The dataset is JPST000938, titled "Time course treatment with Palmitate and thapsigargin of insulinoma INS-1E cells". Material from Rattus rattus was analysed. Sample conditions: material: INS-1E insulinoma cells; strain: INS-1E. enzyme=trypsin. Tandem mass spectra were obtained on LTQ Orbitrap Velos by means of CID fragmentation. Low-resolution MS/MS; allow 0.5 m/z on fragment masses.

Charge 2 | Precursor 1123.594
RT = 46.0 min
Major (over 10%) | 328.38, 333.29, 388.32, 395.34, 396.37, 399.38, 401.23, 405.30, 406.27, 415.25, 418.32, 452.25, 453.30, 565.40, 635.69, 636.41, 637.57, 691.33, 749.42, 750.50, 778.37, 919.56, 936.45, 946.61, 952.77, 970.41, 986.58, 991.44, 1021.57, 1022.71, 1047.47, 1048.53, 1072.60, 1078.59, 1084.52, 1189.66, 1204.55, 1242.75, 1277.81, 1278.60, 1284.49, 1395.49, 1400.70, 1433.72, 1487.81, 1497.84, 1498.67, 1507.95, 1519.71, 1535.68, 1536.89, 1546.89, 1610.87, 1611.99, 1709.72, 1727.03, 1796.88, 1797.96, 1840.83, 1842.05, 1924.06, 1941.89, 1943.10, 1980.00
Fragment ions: y8 1400.70, y9 1497.84, y10 1610.87, y12 1840.83, b1 406.27, b3 636.41, b4 749.42, b8 1278.60, b10 1535.68, b3 13C 637.57, b4 13C 750.50, y9 13C 1498.67, y10 13C 1611.99
Call: [+304.2054]-TDDIPVW[+31.9898]DQEFLK[+304.2054]
Chance of being right: 0.85
Could also be: another sequence or form (0.15)
Modifications: an iTRAQ 8-plex tag on the N-terminus, dioxidation on W7 and an iTRAQ 8-plex tag on K13
Matched intensity: 34%
Backbone bonds with an ion: 6 of 12
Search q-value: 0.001
Observed mass: 2245.173 Da
Residues whose order the peaks leave open: V6-D8, Q9-E10, F11-K13